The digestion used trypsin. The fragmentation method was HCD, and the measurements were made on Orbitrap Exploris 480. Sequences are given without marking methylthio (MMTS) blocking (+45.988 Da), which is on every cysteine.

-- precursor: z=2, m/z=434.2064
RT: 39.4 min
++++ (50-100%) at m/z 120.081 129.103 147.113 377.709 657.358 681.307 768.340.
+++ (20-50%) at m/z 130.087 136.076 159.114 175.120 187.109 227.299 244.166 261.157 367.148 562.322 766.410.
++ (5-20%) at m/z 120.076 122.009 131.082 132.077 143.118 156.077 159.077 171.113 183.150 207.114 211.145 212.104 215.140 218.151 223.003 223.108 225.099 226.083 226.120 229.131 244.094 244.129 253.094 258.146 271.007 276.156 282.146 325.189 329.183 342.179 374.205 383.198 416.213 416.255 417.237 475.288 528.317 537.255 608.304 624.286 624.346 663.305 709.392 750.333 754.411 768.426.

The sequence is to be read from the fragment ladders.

In neutral form, the 2+ precursor at m/z 434.2064 has a mass of 866.398 Da.

Reading from the C-terminal end, the y series starts at water plus a proton (19.018):
y1 147.113: +128.095 = K
y2 218.151: +71.038 = A
y3 367.148: +148.997 = C(+45.99)
y5 537.255: +170.107 = maybe A + V, or G + L/I; order not shown
y6 624.286: +87.031 = S
y7 681.307: +57.021 = G
y8 768.340: +87.033 = S
End of the y ladder to MH+: 99.07 = V

The b series is read from the N-terminus and starts from a proton (1.007):
b2 187.109: +186.102 = maybe S + V; order not shown
b3 244.129: +57.020 = G

These singly charged ions give only part of the sequence: VSGS[gap 170.107]CAK.

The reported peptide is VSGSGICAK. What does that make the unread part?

170.107: GI, 170.106 by calculation
Total: 866.399 Da calculated, 866.398 Da from the precursor.

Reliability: very strong, 99%
Matched peaks:
m/z 147.113: y1
m/z 218.151: y2
m/z 367.148: y3
m/z 537.255: y5
m/z 624.286: y6
m/z 681.307: y7
m/z 768.340: y8
m/z 187.109: b2
m/z 244.129: b3
m/z 129.103: y1-H2O
m/z 130.087: y1-NH3
m/z 750.333: y8-H2O
m/z 226.120: b3-H2O
m/z 159.114: a2
m/z 258.146: SGI internal